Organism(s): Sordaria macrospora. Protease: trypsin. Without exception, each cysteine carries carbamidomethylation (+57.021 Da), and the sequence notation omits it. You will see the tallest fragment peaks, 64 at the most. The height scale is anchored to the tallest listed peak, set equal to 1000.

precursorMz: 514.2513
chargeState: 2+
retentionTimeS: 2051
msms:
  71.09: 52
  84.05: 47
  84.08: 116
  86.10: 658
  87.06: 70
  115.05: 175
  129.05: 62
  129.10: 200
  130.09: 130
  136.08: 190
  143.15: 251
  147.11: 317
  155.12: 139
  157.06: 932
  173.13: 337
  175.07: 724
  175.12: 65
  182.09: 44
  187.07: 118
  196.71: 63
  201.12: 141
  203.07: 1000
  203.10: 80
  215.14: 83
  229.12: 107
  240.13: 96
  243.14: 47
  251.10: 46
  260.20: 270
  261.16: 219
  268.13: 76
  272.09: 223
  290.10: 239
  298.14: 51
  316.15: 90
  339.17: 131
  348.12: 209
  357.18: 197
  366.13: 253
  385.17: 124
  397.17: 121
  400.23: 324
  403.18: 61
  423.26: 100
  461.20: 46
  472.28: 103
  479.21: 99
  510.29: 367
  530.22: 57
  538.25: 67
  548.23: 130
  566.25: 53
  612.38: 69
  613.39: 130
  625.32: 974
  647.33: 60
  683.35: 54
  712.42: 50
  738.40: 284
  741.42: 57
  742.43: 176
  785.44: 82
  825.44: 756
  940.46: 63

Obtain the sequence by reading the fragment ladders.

The precursor at m/z 514.2513 with charge 2+ has a neutral mass of 1026.488 Da.

y series, read from the C-terminus, beginning at water plus a proton (19.018):
y1 147.11: +128.09 = K
y2 260.20: +113.09 = L/I
y3 423.26: +163.06 = Y
y4 510.29: +87.03 = S
y5 625.32: +115.03 = D
y6 738.40: +113.08 = L/I
y7 825.44: +87.04 = S
y8 940.46: +115.02 = D
Going from the last y ion to the whole peptide (MH+): 87.04 = S

From the N-terminus, the b series, with one proton (1.007) as its origin:
b2 203.07: +202.06 = possibly A + M, or D + S (order not shown)
b3 290.10: +87.03 = S
b4 403.18: +113.08 = L/I

Result: SDSIDSYIK, 1026.487 Da (calculated). Note that the steps do not separate L from I.

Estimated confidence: near certain
Matched peaks:
147.11: y1
260.20: y2
423.26: y3
510.29: y4
625.32: y5
738.40: y6
825.44: y7
940.46: y8
203.07: b2
290.10: b3
403.18: b4
129.10: y1-H2O
130.09: y1-NH3
272.09: b3-H2O
385.17: b4-H2O
175.07: a2
173.13: int(SI-CO)
201.12: int(SI)
229.12: int(ID)
251.10: int(SY)
298.14: int(DSI-H2O)
316.15: int(DSI)
348.12: int(DSY-H2O)
366.13: int(DSY)
479.21: int(IDSY)
84.08: imm. K-NH3
86.10: imm. L/I
136.08: imm. Y